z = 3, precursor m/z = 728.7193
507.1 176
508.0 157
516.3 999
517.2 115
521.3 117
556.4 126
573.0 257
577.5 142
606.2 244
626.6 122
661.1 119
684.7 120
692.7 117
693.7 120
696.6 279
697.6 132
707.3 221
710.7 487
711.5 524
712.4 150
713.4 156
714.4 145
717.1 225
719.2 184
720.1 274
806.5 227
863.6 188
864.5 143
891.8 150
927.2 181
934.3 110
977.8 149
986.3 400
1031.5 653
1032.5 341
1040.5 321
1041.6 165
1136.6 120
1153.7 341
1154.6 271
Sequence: NVTAGLIEEILPAGSIDNTTR
ID confidence: 0.99
Modified residues: none | Chemical formula: C93H158N26O34 | Calculated monoisotopic mass: 2183.1434 Da | Precursor error: -3.3 ppm | Backbone bonds with an ion: 9 of 20 | Measured neutral mass: 2183.136 Da | Stretches of unproven order: N1-V2, T3-L6, I7-I10, D17-R21
Annotation:
516.3: y10 2+
556.4: b6
573.0: y11 2+
577.5: b11 2+
606.2: y5
719.2: y6
806.5: y7
863.6: y8
934.3: y9
986.3: y19 2+
1031.5: y10
1032.5: y10 13C
1040.5: b10
1041.6: b10 13C
1153.7: b11
1154.6: b11 13C

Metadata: Cleaved with trypsin. Instrument: LTQ Orbitrap Velos; fragmentation: CID. Fragment tolerance: 0.5 m/z.